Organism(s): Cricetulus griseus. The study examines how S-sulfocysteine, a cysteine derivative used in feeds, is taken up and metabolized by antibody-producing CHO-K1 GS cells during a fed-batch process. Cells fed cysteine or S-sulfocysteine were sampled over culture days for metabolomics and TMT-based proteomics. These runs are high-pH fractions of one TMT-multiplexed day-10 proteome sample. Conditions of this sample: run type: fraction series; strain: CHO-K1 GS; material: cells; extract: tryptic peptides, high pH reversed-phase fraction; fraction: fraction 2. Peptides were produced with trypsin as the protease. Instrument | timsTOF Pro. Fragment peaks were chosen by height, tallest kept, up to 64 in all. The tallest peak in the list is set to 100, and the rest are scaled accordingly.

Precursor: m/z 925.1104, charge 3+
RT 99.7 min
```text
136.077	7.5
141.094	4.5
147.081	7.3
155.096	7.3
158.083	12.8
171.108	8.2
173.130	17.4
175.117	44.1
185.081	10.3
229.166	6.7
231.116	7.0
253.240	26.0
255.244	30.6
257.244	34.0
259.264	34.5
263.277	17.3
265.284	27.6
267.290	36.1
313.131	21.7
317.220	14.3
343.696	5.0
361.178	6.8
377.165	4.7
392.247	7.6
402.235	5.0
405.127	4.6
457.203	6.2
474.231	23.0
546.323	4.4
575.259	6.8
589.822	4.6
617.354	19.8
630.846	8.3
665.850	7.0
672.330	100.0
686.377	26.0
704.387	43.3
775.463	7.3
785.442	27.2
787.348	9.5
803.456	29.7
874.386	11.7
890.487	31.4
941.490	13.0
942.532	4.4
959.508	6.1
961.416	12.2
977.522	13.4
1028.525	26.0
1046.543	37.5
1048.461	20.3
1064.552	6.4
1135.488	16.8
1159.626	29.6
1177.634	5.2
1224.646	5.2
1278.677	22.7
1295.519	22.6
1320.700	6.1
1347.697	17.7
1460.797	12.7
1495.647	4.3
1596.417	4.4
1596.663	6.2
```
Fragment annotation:
  175.117 y1 +R
  474.231 y4 +PSD
  672.330 y6 +PT
  787.348 y7 +D
  874.386 y8 +S
  961.416 y9 +S
  1048.461 y10 +S
  1135.488 y11 +S
  1295.519 y12 +C[+57.0215]
  1495.647 y14 +SL
  1596.663 y15 +T
  392.247 b1 +[+304.2071]-S
  546.323 b3 +PG
  617.354 b4 +A
  704.387 b5 +S
  803.456 b6 +V
  890.487 b7 +S
  977.522 b8 +S
  1064.552 b9 +S
  1177.634 b10 +L
  1278.677 b11 +T
  457.203 y4-NH3
  686.377 b5-H2O
  785.442 b6-H2O
  959.508 b8-H2O
  1046.543 b9-H2O
  1159.626 b10-H2O
  1347.697 b12-H2O
  1460.797 b13-H2O
  775.463 a6
Assignment: [+304.2071]-SPGASVSSSLTSLC[+57.0215]SSSSDPTPSDR, near certain, 99%
Modified residues: a TMTpro tag on the N-terminus and carbamidomethylation on C14; Theoretical neutral mass: 2772.3044 Da; Bonds covered: 19 of 24; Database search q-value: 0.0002; Observed mass: 2772.309 Da; Order not fixed by the main ion series: P2-G3, S12-L13, P20-T21, P22-D24